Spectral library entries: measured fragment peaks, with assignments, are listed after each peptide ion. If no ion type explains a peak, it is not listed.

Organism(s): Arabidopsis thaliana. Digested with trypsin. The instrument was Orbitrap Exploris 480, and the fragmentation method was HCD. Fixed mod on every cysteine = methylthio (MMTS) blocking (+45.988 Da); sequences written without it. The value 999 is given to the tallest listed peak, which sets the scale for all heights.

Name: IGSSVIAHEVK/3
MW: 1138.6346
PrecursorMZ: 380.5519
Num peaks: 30
129.103 157 y1-18
130.087 143 y1-17
143.118 112 a2
145.061 142 internal GS
147.113 285 y1
159.113 277 internal SV-28
171.113 181 b2
187.108 114 internal SV
209.104 91 internal AH
214.083 425 internal GSS-18
232.094 90 internal GSS
246.182 191 y2
267.110 163 internal HE
322.188 108 internal IAH
331.162 116 internal GSSV
338.147 252 internal AHE
348.706 139 y6^2
357.214 117 y3-18
375.225 124 y3
398.241 126 y7^2
437.215 155 internal AHEV
441.757 104 y8^2
451.231 228 internal IAHE
485.273 71 y9^2
512.284 338 y4
513.784 111 y10^2
583.321 791 y5
696.406 999 y6
795.474 243 y7
882.507 192 y8
Conf.: very strong, 99%

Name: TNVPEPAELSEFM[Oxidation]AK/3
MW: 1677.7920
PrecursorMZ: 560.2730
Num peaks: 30
120.081 154 imm. F
129.103 110 y1-18
141.103 114 internal PA-28
147.113 144 y1
169.098 203 internal PA
199.109 174 internal PE-28
201.124 85 y2-17
216.099 999 b2
218.151 106 y2
227.104 303 internal PE
298.141 323 b3-17
315.168 329 b3
365.188 110 y3
395.194 171 b4-17
448.257 146 y4-64
512.256 305 y4
524.237 202 b5-17
541.264 298 b5
569.778 106 y10^2
577.300 90 y5-64
641.298 194 y5
664.332 376 y6-64
709.355 90 b7
728.331 581 y6
777.419 142 y7-64
838.397 146 b8
841.415 182 y7
906.461 89 y8-64
970.461 107 y8
1138.549 92 y10
Conf.: very strong, 99%